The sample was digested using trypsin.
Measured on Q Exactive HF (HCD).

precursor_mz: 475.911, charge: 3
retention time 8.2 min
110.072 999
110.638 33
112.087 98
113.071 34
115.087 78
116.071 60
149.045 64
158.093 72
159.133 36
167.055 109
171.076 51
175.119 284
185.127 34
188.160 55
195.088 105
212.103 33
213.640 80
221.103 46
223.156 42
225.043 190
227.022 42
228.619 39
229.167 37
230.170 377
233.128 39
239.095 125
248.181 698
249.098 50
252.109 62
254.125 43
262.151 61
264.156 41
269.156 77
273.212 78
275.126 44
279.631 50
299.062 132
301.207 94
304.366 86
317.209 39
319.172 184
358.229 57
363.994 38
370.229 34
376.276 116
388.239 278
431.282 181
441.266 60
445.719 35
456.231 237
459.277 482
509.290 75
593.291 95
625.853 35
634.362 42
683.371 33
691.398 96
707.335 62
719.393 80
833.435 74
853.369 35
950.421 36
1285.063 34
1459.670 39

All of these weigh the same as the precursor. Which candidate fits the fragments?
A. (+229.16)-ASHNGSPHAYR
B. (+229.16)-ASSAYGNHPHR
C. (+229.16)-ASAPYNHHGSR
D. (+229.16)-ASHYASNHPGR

(+229.16)-ASAPYNHHGSR, choice C.

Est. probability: 0.99
Assignments: 110.072 is H immonium | 459.277 is b(3) | 230.170 is whole tag | 175.119 is y(1) | 388.239 is b(2) | 456.231 is y(4) | 319.172 is y(3) | 431.282 is a(3) | 195.088 is int(HG) | 112.087 is R-NH3 immonium | 691.398 is a(5) | 593.291 is y(5) | 301.207 is b(1) | 719.393 is b(5) | 273.212 is a(1) | 833.435 is b(6) | 158.093 is y(1)-NH3 | 252.109 is int(NH) | 707.335 is y(6) | 262.151 is y(2) | 441.266 is b(3)-H2O | 275.126 is int(HH) | 228.619 is y(4)^2 | 950.421 is y(8)-NH3 | 853.369 is y(7)-NH3 | 370.229 is b(2)-H2O